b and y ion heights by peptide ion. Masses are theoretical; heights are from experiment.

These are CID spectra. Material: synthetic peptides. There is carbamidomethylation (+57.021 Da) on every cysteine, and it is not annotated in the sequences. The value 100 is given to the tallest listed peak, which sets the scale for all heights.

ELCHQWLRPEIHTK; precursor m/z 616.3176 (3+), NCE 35
248.160   3 [y2] | 385.219   2 [y3] | 440.754   3 [y7++] | 497.296   2 [y8++] | 498.303   4 [y4]
540.224   4 [b4] | 562.277   4 [b8++] | 590.335   8 [y9++] | 610.803   100 [b9++] | 654.365   10 [y10++]
675.325   4 [b10++] | 722.894   16 [y11++] | 724.399   6 [y6] | 731.867   1 [b11++] | 800.396   7 [b12++]
802.909   14 [y12++] | 850.920   10 [b13++] | 859.451   2 [y13++]

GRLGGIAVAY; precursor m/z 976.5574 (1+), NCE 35
327.214   5 [b3] | 352.187   2 [y3] | 384.235   14 [b4] | 441.257   12 [b5] | 536.308   3 [y5]
554.341   9 [b6] | 593.329   2 [y6] | 625.378   25 [b7] | 650.351   4 [y7] | 724.446   36 [b8]
763.435   3 [y8] | 795.484   100 [b9] | 919.536   6 [y9]

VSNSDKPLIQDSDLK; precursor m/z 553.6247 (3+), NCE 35
187.108   6 [b2] | 260.197   13 [y2] | 353.174   3 [y6++] | 388.183   3 [b4] | 409.716   4 [y7++]
462.256   4 [y4] | 477.766   6 [b9++] | 503.210   4 [b5] | 514.785   4 [y9++] | 541.796   11 [b10++]
577.283   8 [y5] | 578.832   5 [y10++] | 599.309   3 [b11++] | 631.305   2 [b6] | 636.346   12 [y11++]
679.862   23 [y12++] | 700.339   21 [b13++] | 705.341   16 [y6] | 728.357   2 [b7] | 736.883   100 [y13++]
780.399   41 [y14++] | 818.425   2 [y7] | 841.441   5 [b8] | 954.525   4 [b9] | 1028.562   1 [y9]

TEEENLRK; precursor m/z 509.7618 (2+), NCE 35
147.113   1 [y1] | 231.098   40 [b2] | 303.214   9 [y2] | 330.195   2 [y5++] | 360.140   13 [b3]
394.717   69 [y6++] | 416.298   7 [y3] | 436.709   6 [b7++] | 459.238   27 [y7++] | 489.183   12 [b4]
530.341   29 [y4] | 603.226   4 [b5] | 659.383   45 [y5] | 716.310   2 [b6] | 788.426   100 [y6]
872.411   20 [b7] | 917.469   3 [y7]

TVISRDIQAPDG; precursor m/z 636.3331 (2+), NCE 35
201.123   2 [b2] | 288.119   51 [y3] | 314.207   2 [b3] | 359.156   36 [y4] | 487.215   10 [y5]
492.777   4 [b9++] | 536.275   11 [y10++] | 541.304   5 [b10++] | 557.341   3 [b5] | 585.809   3 [y11++]
598.817   14 [b11++] | 600.299   4 [y6] | 672.367   2 [b6] | 715.326   1 [y7] | 785.452   26 [b7]
871.427   2 [y8] | 913.510   63 [b8] | 958.459   6 [y9] | 984.547   100 [b9] | 1071.543   8 [y10]

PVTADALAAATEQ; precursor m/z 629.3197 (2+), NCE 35
197.128   3 [b2] | 276.119   9 [y2] | 298.176   3 [b3] | 369.213   3 [b4] | 377.167   37 [y3]
448.204   79 [y4] | 484.240   6 [b5] | 519.241   74 [y5] | 590.278   65 [y6] | 668.361   51 [b7]
703.362   12 [y7] | 739.398   85 [b8] | 774.399   4 [y8] | 810.436   100 [b9] | 881.473   76 [b10]
889.426   3 [y9] | 960.463   3 [y10] | 982.520   21 [b11] | 1111.563   68 [b12]

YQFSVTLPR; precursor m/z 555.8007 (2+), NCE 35
175.119   1 [y1] | 272.172   15 [y2] | 292.129   45 [b2] | 293.190   5 [y5++] | 385.256   9 [y3]
439.198   11 [b3] | 474.269   3 [y8++] | 486.303   30 [y4] | 526.230   4 [b4] | 585.372   11 [y5]
625.298   7 [b5] | 672.404   32 [y6] | 726.346   3 [b6] | 819.472   100 [y7] | 839.430   6 [b7]

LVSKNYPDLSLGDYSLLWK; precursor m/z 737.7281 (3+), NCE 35
213.160   2 [b2] | 333.192   10 [y2] | 446.276   7 [y3] | 459.240   2 [b8++] | 515.782   8 [b9++]
542.330   3 [b5] | 547.798   10 [y9++] | 559.360   36 [y4] | 591.314   7 [y10++] | 615.840   12 [b11++]
644.351   14 [b12++] | 646.392   13 [y5] | 647.856   9 [y11++] | 701.864   8 [b13++] | 705.393   12 [b6]
753.896   3 [y13++] | 783.396   7 [b14++] | 809.456   12 [y6] | 826.912   6 [b15++] | 835.427   2 [y14++]
883.454   9 [b16++] | 892.449   1 [y15++] | 917.473   7 [b8] | 924.483   21 [y7] | 939.996   25 [b17++]
981.504   100 [y8] | 1000.012   40 [y17++] | 1030.557   7 [b9] | 1033.036   28 [b18++] | 1049.546   2 [y18++]
1094.588   11 [y9] | 1117.589   8 [b10] | 1181.620   8 [y10]

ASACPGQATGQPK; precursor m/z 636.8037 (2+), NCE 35
244.166   7 [y2] | 301.169   2 [y6++] | 372.224   6 [y3] | 390.144   16 [b4] | 429.246   5 [y4]
442.235   7 [y9++] | 522.251   36 [y10++] | 530.293   6 [y5] | 557.769   14 [y11++] | 601.330   12 [y6]
672.277   4 [b7] | 729.389   2 [y7] | 743.314   3 [b8] | 786.410   4 [y8] | 844.362   3 [b9]
883.463   100 [y9] | 901.383   1 [b10] | 1029.442   13 [b11] | 1043.494   4 [y10]

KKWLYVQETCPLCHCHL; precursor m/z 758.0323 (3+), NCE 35
257.197   3 [b2] | 269.161   3 [y2] | 429.191   6 [y3] | 443.277   3 [b3] | 468.713   16 [y7++]
538.300   5 [b8++] | 548.728   9 [y8++] | 556.361   8 [b4] | 566.250   10 [y4] | 588.824   6 [b9++]
599.252   8 [y9++] | 663.773   7 [y10++] | 668.840   12 [b10++] | 717.366   6 [b11++] | 719.424   17 [b5]
726.281   17 [y5] | 727.802   10 [y11++] | 773.908   2 [b12++] | 777.337   15 [y12++] | 818.492   7 [b6]
839.365   5 [y6] | 853.923   4 [b13++] | 858.868   28 [y13++] | 915.410   27 [y14++] | 922.453   11 [b14++]
936.418   62 [y7] | 946.551   5 [b7] | 1002.468   4 [b15++] | 1008.450   100 [y15++] | 1070.998   6 [b16++]
1072.497   50 [y16++] | 1075.594   6 [b8] | 1096.448   10 [y8] | 1176.641   5 [b9] | 1197.496   6 [y9]
1326.539   3 [y10] | 1336.672   6 [b10] | 1454.597   1 [y11]